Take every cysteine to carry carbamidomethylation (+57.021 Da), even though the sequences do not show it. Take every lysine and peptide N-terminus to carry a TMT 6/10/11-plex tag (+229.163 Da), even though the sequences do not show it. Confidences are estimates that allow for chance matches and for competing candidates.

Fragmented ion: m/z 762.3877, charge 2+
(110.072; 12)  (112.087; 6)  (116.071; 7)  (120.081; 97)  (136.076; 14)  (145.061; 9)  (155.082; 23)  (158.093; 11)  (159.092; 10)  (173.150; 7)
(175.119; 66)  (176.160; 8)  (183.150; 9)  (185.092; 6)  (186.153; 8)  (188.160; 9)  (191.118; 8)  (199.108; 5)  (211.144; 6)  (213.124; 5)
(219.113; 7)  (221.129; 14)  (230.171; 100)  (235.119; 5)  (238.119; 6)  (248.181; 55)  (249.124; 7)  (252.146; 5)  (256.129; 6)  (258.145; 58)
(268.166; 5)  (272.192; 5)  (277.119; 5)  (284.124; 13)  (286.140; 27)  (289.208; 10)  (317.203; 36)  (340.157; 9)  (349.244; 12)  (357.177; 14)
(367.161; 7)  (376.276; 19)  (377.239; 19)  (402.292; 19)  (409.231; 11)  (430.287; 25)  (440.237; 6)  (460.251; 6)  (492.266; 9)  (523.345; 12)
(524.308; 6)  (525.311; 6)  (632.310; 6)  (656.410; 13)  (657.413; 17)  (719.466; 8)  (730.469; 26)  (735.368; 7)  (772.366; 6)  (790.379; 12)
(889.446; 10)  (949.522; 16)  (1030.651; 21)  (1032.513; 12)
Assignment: FDGWVTELGDR, confident
PTMs: only the fixed ones; Theoretical neutral mass: 1522.7619 Da; Matched intensity: 37%; Taxon: Synechococcus elongatus
Fragment annotation:
(110.072; 12)[none]  (112.087; 6)[imm(R-NH3)]  (116.071; 7)[none]  (120.081; 97)[imm(F)]  (136.076; 14)[none]  (145.061; 9)[none]  (155.082; 23)[none]  (158.093; 11)[y1-NH3]  (159.092; 10)[imm(W)]  (173.150; 7)[none]
(175.119; 66)[y1]  (176.160; 8)[none]  (183.150; 9)[none]  (185.092; 6)[none]  (186.153; 8)[none]  (188.160; 9)[none]  (191.118; 8)[none]  (199.108; 5)[none]  (211.144; 6)[none]  (213.124; 5)[none]
(219.113; 7)[none]  (221.129; 14)[none]  (230.171; 100)[whole tag]  (235.119; 5)[none]  (238.119; 6)[none]  (248.181; 55)[none]  (249.124; 7)[none]  (252.146; 5)[none]  (256.129; 6)[none]  (258.145; 58)[none]
(268.166; 5)[none]  (272.192; 5)[none]  (277.119; 5)[none]  (284.124; 13)[none]  (286.140; 27)[internal LGD]  (289.208; 10)[none]  (317.203; 36)[none]  (340.157; 9)[none]  (349.244; 12)[a1]  (357.177; 14)[none]
(367.161; 7)[none]  (376.276; 19)[none]  (377.239; 19)[b1]  (402.292; 19)[none]  (409.231; 11)[none]  (430.287; 25)[none]  (440.237; 6)[none]  (460.251; 6)[y4]  (492.266; 9)[b2]  (523.345; 12)[none]
(524.308; 6)[none]  (525.311; 6)[none]  (632.310; 6)[none]  (656.410; 13)[none]  (657.413; 17)[none]  (719.466; 8)[none]  (730.469; 26)[none]  (735.368; 7)[b4]  (772.366; 6)[none]  (790.379; 12)[none]
(889.446; 10)[none]  (949.522; 16)[none]  (1030.651; 21)[none]  (1032.513; 12)[y9]

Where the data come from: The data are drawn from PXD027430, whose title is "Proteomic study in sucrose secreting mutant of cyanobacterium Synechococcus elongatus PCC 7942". Organism of origin: Synechococcus elongatus PCC 7942 = FACHB-805. Conditions of this sample: strain: PCC 7942. Proteolysis: trypsin. What were the spectra measured on? Q Exactive HF.